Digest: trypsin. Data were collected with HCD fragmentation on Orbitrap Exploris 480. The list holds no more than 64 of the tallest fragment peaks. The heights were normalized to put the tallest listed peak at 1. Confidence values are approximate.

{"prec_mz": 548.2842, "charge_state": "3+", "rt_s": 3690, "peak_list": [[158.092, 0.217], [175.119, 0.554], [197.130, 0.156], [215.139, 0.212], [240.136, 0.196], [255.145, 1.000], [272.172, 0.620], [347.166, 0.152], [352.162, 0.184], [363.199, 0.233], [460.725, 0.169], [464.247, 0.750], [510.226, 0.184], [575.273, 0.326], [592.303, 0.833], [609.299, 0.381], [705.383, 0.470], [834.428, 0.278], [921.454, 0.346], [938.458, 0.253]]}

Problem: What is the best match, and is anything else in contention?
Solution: KEHDVLSELQTSTR
Est. probability: 99%

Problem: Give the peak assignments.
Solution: 592.303 [y5] | 464.247 [y4] | 175.119 [y1] | 705.383 [y6] | 609.299 [b5] | 921.454 [y8] | 575.273 [y5-NH3] | 834.428 [y7] | 938.458 [b8] | 363.199 [y3] | 158.092 [y1-NH3] | 240.136 [b2-H2O] | 352.162 [internal HDV] | 510.226 [b4] | 460.725 [b8-H2O²⁺]

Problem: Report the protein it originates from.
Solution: Protein mono-ADP-ribosyltransferase PARP9 (Parp9, Q8CAS9), residues 565 to 578.

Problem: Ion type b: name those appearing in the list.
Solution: b4, b5 and b8.

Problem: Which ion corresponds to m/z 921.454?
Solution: The annotation at m/z 921.454 is y8, which stands for the last 8 residues (SELQTSTR), charge 1+.

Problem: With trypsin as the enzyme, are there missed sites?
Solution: The enzyme failed to cut after K1, giving a count of 1.